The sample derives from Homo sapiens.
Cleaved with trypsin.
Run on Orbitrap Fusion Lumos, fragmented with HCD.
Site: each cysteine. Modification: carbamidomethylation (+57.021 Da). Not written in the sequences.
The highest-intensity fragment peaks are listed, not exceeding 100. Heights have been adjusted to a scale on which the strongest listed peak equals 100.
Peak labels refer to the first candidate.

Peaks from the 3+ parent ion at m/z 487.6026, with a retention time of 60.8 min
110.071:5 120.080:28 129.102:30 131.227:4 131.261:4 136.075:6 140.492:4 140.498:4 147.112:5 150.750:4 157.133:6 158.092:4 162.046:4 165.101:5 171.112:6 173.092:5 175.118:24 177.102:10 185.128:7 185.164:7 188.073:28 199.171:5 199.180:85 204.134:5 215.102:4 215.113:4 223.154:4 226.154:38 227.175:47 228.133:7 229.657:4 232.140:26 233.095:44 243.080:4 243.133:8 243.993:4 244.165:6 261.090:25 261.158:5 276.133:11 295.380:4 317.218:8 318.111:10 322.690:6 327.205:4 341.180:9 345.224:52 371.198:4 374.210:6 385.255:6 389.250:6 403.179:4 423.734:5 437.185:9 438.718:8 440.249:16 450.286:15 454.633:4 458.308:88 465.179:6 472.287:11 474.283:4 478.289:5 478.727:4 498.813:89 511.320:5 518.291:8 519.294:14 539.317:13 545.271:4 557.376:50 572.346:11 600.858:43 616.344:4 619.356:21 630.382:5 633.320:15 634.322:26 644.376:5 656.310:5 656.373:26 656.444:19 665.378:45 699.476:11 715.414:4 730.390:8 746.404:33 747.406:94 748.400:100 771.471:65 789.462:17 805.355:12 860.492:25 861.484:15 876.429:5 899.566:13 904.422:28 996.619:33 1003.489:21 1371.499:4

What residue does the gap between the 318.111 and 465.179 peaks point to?
Spacing 147.068 -> phenylalanine (F), residue mass 147.068.

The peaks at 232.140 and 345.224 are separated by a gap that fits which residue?
A difference of 113.084 is observed; it matches leucine or isoleucine (L/I), residue mass 113.084.

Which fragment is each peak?
175.118 → y1
232.140 → y2
345.224 → y3
458.308 → y4
229.657 → y4++
557.376 → y5
656.444 → y6
771.471 → y7
899.566 → y8
450.286 → y8++
996.619 → y9
498.813 → y9++
572.346 → y10++
600.858 → y11++
665.378 → y12++
261.090 → b2
318.111 → b3
465.179 → b4
805.355 → b7
403.179 → b7++
904.422 → b8
1003.489 → b9
158.092 → y1-NH3
215.113 → y2-NH3
656.373 → y12-H2O++
243.080 → b2-H2O
233.095 → a2
437.185 → a4
876.429 → a8
171.112 → internal LG
199.180 → internal IL-CO
215.102 → internal DV
226.154 → internal PK
227.175 → internal IL
341.180 → internal PKD
440.249 → internal PKDV
539.317 → internal PKDVV
120.080 → F immonium

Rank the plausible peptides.
MEGFPKDVVILGR - near certain, 99%

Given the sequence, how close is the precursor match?
Error +0.2 ppm vs. calculated m/z 487.6025.

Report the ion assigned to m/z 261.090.
mz=261.090; ion=b2; description=the first 2 residues (ME), charge 1+

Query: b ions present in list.
b2, b3, b4, b7, b8 and b9.

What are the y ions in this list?
y1, y2, y3, y4, y5, y6, y7, y8, y9, y10, y11 and y12.